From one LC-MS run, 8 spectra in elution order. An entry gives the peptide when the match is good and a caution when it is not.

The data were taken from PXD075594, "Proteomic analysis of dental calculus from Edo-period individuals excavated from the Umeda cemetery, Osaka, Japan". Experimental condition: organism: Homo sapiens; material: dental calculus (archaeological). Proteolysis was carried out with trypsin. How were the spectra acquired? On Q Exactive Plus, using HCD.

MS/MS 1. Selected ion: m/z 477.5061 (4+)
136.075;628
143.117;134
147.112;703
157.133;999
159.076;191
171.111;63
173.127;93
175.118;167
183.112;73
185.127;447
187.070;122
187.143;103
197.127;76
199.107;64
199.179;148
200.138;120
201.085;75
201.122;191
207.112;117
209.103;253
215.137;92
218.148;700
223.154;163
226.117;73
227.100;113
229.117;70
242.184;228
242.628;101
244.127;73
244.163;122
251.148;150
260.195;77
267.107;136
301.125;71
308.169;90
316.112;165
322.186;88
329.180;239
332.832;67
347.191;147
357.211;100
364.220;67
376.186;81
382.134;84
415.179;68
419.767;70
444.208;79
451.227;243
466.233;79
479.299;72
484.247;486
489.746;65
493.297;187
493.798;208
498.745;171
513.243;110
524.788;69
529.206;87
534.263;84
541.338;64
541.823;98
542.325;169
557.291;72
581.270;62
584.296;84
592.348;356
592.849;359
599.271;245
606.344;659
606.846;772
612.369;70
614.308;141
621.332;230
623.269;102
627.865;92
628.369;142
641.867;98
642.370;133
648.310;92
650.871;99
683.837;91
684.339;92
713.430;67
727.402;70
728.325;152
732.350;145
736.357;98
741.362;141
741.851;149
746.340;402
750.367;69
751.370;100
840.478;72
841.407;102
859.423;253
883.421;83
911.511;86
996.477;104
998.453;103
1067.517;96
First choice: ALLKN(deam)AEVAHIFN(deam)HEAK
ID confidence: very strong
Also possible: n/a
Matched peaks: 147.112 -> y1; 218.148 -> y2; 347.191 -> y3; 484.247 -> y4; 242.628 -> y4++; 599.271 -> y5; 746.340 -> y6; 859.423 -> y7; 996.477 -> y8; 498.745 -> y8++; 332.832 -> y8+++; 1067.517 -> y9; 534.263 -> y9++; 648.310 -> y11++; 683.837 -> y12++; 185.127 -> b2; 541.338 -> b5; 612.369 -> b6; 840.478 -> b8; 911.511 -> b9; 524.788 -> b10++; 200.138 -> y2-H2O; 201.122 -> y2-NH3; 329.180 -> y3-H2O; 466.233 -> y4-H2O; 581.270 -> y5-H2O; 728.325 -> y6-H2O; 841.407 -> y7-H2O; 489.746 -> y8-H2O++; 732.350 -> y13-H2O++; 157.133 -> a2; 143.117 -> VA-CO internal; 159.076 -> N(deam)A-CO internal; 171.111 -> VA internal; 187.070 -> N(deam)A internal; 201.085 -> AE internal; 209.103 -> AH internal; 223.154 -> HI-CO internal; 229.117 -> EV internal; 242.184 -> LK internal; 244.127 -> KN(deam) internal; 251.148 -> HI internal; 267.107 -> HE internal; 308.169 -> VAH internal; 316.112 -> N(deam)AE internal; 322.186 -> AHI internal; 357.211 -> LKN(deam) internal; 376.186 -> IFN(deam) internal; 382.134 -> N(deam)HE internal; 415.179 -> N(deam)AEV internal; 444.208 -> KN(deam)AE internal; 513.243 -> HIFN(deam) internal; 684.339 -> y12++ 13C

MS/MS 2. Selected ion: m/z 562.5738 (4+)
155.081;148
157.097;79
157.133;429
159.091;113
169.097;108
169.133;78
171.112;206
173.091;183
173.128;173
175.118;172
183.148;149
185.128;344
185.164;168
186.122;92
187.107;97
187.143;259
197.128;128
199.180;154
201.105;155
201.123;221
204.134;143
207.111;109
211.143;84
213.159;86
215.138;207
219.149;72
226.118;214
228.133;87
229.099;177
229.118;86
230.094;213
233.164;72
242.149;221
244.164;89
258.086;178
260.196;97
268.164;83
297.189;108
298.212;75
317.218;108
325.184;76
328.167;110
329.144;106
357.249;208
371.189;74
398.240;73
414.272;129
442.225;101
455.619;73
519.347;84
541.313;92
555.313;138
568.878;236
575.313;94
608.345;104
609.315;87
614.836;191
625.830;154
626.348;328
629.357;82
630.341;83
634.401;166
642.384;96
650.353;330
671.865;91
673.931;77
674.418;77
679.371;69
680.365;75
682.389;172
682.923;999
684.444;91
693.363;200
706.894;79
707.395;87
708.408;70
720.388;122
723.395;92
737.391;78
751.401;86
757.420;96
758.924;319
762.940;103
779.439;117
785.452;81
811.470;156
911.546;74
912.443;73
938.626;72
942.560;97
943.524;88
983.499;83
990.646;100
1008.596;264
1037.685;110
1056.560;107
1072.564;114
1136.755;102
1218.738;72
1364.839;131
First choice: ALLQ(deam)QAPC(cam)PMVVVRPTKPIK
ID confidence: weak
Also possible: ALLQQ(deam)APC(cam)PMVVVRPTKPIK, weak
The peaks do not settle the modification site.
Matched peaks (best match): 260.196 -> y2; 357.249 -> y3; 1037.685 -> y9; 519.347 -> y9++; 1136.755 -> y10; 568.878 -> y10++; 634.401 -> y11++; 1364.839 -> y12; 682.923 -> y12++; 455.619 -> y12+++; 762.940 -> y13++; 811.470 -> y14++; 541.313 -> y14+++; 185.128 -> b2; 298.212 -> b3; 555.313 -> b5; 626.348 -> b6; 723.395 -> b7; 674.418 -> y12-NH3++; 608.345 -> b6-H2O; 609.315 -> b6-NH3; 157.133 -> a2; 328.167 -> PMV internal; 329.144 -> Q(deam)QA internal; 371.189 -> LQ(deam)Q internal

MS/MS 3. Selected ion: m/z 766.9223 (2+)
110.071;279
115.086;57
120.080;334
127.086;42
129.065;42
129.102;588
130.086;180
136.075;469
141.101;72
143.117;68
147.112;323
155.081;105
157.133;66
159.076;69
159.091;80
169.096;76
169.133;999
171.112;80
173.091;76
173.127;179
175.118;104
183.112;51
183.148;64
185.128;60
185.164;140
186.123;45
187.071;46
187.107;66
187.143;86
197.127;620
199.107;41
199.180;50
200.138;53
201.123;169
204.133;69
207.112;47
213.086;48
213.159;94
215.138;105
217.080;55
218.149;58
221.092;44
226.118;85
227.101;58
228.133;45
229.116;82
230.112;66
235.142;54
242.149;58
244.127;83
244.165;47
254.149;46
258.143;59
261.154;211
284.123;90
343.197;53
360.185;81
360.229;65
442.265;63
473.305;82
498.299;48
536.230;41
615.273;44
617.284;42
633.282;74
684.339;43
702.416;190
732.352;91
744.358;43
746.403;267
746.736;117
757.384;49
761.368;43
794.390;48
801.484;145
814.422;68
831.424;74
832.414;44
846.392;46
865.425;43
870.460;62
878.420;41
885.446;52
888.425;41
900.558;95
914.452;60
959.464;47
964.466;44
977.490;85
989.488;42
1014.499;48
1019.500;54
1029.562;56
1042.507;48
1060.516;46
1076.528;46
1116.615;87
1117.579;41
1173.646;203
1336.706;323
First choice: PVYGSEVVTQLVNK
ID confidence: very strong
Also possible: n/a
Matched peaks: 147.112 -> y1; 261.154 -> y2; 360.229 -> y3; 473.305 -> y4; 702.416 -> y6; 801.484 -> y7; 900.558 -> y8; 1116.615 -> y10; 1173.646 -> y11; 1336.706 -> y12; 197.127 -> b2; 360.185 -> b3; 633.282 -> b6; 732.352 -> b7; 831.424 -> b8; 1060.516 -> b10; 129.102 -> y1-H2O; 130.086 -> y1-NH3; 244.127 -> y2-NH3; 343.197 -> y3-NH3; 442.265 -> y8-NH3++; 615.273 -> b6-H2O; 914.452 -> b9-H2O; 1042.507 -> b10-H2O; 169.133 -> a2; 173.127 -> VT-CO internal; 183.112 -> VT-H2O internal; 185.164 -> LV-CO internal; 201.123 -> VT internal; 213.159 -> LV internal; 217.080 -> SE internal; 221.092 -> YG internal; 229.116 -> EV internal; 230.112 -> TQ internal; 242.149 -> QL internal; 136.075 -> imm. Y

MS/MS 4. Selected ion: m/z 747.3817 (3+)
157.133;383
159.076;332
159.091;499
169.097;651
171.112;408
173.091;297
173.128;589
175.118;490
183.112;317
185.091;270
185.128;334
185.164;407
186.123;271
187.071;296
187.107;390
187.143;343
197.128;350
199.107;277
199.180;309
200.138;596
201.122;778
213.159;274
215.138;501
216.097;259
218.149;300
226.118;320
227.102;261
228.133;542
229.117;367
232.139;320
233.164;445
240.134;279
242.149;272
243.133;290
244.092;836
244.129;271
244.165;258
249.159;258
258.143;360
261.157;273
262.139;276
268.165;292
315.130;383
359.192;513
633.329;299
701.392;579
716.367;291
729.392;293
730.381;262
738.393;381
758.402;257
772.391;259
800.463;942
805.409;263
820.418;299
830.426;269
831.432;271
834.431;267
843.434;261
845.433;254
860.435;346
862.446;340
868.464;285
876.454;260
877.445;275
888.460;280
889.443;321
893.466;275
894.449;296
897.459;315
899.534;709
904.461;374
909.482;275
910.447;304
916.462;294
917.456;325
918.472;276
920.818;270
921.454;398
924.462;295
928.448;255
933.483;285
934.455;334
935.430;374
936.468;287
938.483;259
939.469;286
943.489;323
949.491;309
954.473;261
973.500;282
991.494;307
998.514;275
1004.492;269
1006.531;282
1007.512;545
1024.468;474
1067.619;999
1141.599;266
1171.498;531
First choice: DQALSEHTAAM(ox)PAVVQVLEGR isolated at M+2
ID confidence: very strong
Also possible: n/a
Matched peaks: 175.118 -> y1; 232.139 -> y2; 701.392 -> y6; 800.463 -> y7; 899.534 -> y8; 1067.619 -> y10; 729.392 -> y14++; 862.446 -> y16++; 244.092 -> b2; 315.130 -> b3; 1024.468 -> b10; 1171.498 -> b11; 939.469 -> b18++; 935.430 -> b9-H2O; 216.097 -> a2; 226.118 -> TAA-H2O internal; 244.129 -> TAA internal; 268.165 -> PAV internal

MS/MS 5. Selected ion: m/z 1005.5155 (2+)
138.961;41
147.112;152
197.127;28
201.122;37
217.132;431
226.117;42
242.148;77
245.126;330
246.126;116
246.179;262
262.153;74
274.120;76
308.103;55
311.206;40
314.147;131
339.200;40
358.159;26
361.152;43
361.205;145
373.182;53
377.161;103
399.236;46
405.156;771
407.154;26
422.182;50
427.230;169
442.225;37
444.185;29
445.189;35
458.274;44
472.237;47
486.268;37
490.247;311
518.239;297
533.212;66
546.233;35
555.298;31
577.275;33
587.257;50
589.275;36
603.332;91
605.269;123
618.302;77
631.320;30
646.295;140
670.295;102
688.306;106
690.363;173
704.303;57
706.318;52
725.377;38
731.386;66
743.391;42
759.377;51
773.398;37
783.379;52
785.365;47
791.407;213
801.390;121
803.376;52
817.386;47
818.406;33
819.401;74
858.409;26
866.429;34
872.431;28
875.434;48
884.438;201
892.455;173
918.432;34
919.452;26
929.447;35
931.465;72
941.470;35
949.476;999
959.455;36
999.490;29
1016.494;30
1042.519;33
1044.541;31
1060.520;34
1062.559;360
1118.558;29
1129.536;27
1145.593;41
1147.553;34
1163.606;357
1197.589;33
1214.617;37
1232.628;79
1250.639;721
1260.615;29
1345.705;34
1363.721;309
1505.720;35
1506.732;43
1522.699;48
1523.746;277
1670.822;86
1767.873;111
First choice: AGIPFC(cam)LSTLGTTSIEDVK isolated at M+1
ID confidence: very strong
Also possible: n/a
Matched peaks: 147.112 -> y1; 246.179 -> y2; 361.205 -> y3; 490.247 -> y4; 603.332 -> y5; 690.363 -> y6; 791.407 -> y7; 892.455 -> y8; 949.476 -> y9; 1062.559 -> y10; 1163.606 -> y11; 1250.639 -> y12; 1363.721 -> y13; 1523.746 -> y14; 1670.822 -> y15; 1767.873 -> y16; 884.438 -> y16++; 242.148 -> b3; 339.200 -> b4; 486.268 -> b5; 646.295 -> b6; 759.377 -> b7; 472.237 -> y4-H2O; 773.398 -> y7-H2O; 875.434 -> y8-NH3; 931.465 -> y9-H2O; 1044.541 -> y10-H2O; 1145.593 -> y11-H2O; 1232.628 -> y12-H2O; 1345.705 -> y13-H2O; 1506.732 -> y14-NH3; 929.447 -> b9-H2O; 311.206 -> a4; 458.274 -> a5; 618.302 -> a6; 731.386 -> a7; 201.122 -> LS internal; 217.132 -> PF-CO internal; 245.126 -> PF internal; 246.126 -> C(cam)L-CO internal; 274.120 -> C(cam)L internal; 308.103 -> FC(cam) internal; 358.159 -> IED internal; 361.152 -> C(cam)LS internal; 405.156 -> PFC(cam) internal; 445.189 -> SIED internal; 518.239 -> IPFC(cam) internal; 605.269 -> PFC(cam)LS internal; 706.318 -> PFC(cam)LST internal

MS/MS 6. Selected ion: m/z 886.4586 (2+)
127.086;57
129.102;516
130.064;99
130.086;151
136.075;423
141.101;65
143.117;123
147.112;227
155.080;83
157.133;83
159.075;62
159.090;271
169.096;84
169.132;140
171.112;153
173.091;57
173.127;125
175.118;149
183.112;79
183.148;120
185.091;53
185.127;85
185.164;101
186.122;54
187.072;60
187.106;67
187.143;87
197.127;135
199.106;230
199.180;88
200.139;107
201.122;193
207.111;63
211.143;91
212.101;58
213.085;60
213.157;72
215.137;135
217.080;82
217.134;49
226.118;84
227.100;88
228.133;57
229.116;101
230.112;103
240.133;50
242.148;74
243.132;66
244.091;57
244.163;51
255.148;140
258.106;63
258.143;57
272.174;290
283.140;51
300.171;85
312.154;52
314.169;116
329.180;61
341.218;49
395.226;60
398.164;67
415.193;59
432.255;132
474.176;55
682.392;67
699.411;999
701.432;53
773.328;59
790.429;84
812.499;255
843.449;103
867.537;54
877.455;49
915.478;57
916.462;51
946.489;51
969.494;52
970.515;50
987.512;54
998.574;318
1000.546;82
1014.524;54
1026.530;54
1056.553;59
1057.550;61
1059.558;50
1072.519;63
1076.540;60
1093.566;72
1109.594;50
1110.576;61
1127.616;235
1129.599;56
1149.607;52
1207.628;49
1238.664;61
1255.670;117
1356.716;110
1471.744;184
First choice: WLDTQEWLPGIGLSR isolated at M+1
ID confidence: strong
Also possible: n/a
Matched peaks: 175.118 -> y1; 432.255 -> y4; 699.411 -> y7; 812.499 -> y8; 998.574 -> y9; 1127.616 -> y10; 1255.670 -> y11; 1356.716 -> y12; 1471.744 -> y13; 300.171 -> b2; 415.193 -> b3; 682.392 -> y7-NH3; 1109.594 -> y10-H2O; 1110.576 -> y10-NH3; 272.174 -> a2; 877.455 -> precursor-NH3++; 228.133 -> GIG internal; 240.133 -> GLS-H2O internal; 258.143 -> GLS internal; 341.218 -> GIGL internal; 159.090 -> imm. W

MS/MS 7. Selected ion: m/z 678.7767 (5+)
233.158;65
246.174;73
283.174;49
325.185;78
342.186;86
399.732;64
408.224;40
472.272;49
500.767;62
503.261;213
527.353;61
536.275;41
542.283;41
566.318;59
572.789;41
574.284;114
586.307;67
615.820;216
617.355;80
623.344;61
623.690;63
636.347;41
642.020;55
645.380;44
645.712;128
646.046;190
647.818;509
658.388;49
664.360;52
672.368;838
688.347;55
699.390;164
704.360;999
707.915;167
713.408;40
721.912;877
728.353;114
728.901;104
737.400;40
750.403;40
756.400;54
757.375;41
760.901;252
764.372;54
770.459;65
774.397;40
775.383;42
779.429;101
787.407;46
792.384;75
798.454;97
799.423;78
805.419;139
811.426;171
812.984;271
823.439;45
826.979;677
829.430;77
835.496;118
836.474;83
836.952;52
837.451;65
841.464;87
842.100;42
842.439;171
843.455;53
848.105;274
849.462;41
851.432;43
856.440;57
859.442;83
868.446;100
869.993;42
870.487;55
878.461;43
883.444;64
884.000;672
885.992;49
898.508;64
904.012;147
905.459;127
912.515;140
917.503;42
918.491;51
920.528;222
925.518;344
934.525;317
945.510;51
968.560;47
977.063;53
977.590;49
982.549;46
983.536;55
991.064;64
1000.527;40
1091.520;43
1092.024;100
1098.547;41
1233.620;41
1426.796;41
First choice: ANRPFLVFIREVPLNTIIFM(ox)GRVANPC(cam)VK isolated at M+2
ID confidence: very strong
Also possible: n/a
Matched peaks: 503.261 -> y4; 787.407 -> y7; 1000.527 -> y9; 500.767 -> y9++; 574.284 -> y10++; 647.818 -> y11++; 704.360 -> y12++; 760.901 -> y13++; 811.426 -> y14++; 868.446 -> y15++; 342.186 -> b3; 586.307 -> b5; 699.390 -> b6; 798.454 -> b7; 399.732 -> b7++; 721.912 -> b12++; 826.979 -> b14++; 884.000 -> b15++; 934.525 -> b16++; 991.064 -> b17++; 542.283 -> y10-CH4SO++; 615.820 -> y11-CH4SO++; 728.901 -> y13-CH4SO++; 779.429 -> y14-CH4SO++; 859.442 -> y15-H2O++; 925.518 -> b16-H2O++; 982.549 -> b17-NH3++; 770.459 -> a7; 325.185 -> PLN internal

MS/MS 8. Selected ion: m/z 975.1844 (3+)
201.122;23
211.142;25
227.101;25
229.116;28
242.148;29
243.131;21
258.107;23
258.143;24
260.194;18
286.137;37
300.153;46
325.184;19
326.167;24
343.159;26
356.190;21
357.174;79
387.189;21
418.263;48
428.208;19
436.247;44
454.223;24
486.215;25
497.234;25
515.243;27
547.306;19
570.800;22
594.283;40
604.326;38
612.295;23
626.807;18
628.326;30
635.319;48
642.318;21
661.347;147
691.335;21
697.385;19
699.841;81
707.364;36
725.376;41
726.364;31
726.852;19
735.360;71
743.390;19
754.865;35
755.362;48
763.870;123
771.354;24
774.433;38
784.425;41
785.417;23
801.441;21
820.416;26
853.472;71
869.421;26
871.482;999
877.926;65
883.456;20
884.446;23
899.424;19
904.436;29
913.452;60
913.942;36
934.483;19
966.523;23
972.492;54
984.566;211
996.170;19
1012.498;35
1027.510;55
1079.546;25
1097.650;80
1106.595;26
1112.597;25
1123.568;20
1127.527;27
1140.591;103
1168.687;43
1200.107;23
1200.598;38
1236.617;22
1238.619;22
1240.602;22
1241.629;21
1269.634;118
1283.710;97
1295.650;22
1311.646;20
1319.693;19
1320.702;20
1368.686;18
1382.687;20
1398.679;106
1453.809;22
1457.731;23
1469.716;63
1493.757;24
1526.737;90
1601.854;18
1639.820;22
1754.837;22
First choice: SGLEQIRENLEEAGIDALIPIGGEGTLK isolated at M+1
ID confidence: very strong
Also possible: n/a
Matched peaks: 260.194 -> y2; 418.263 -> y4; 547.306 -> y5; 604.326 -> y6; 661.347 -> y7; 774.433 -> y8; 871.482 -> y9; 436.247 -> y9++; 984.566 -> y10; 1097.650 -> y11; 1168.687 -> y12; 1283.710 -> y13; 1453.809 -> y15; 258.143 -> b3; 387.189 -> b4; 515.243 -> b5; 628.326 -> b6; 784.425 -> b7; 1027.510 -> b9; 1140.591 -> b10; 570.800 -> b10++; 1269.634 -> b11; 635.319 -> b11++; 1398.679 -> b12; 699.841 -> b12++; 1469.716 -> b13; 735.360 -> b13++; 1526.737 -> b14; 763.870 -> b14++; 1639.820 -> b15; 820.416 -> b15++; 1754.837 -> b16; 877.926 -> b16++; 913.452 -> b17++; 201.122 -> y4-NH3++; 853.472 -> y9-H2O; 883.456 -> y18-NH3++; 497.234 -> b5-H2O; 1123.568 -> b10-NH3; 626.807 -> b11-NH3++; 691.335 -> b12-NH3++; 726.852 -> b13-NH3++; 754.865 -> b14-H2O++; 755.362 -> b14-NH3++; 869.421 -> b16-NH3++; 904.436 -> b17-H2O++; 1112.597 -> a10; 211.142 -> IP internal; 229.116 -> ID internal; 242.148 -> QI internal; 243.131 -> LE internal; 258.107 -> EQ internal; 286.137 -> GID internal; 300.153 -> GLE internal; 325.184 -> PIGG internal; 357.174 -> ENL internal; 428.208 -> GLEQ internal; 486.215 -> ENLE internal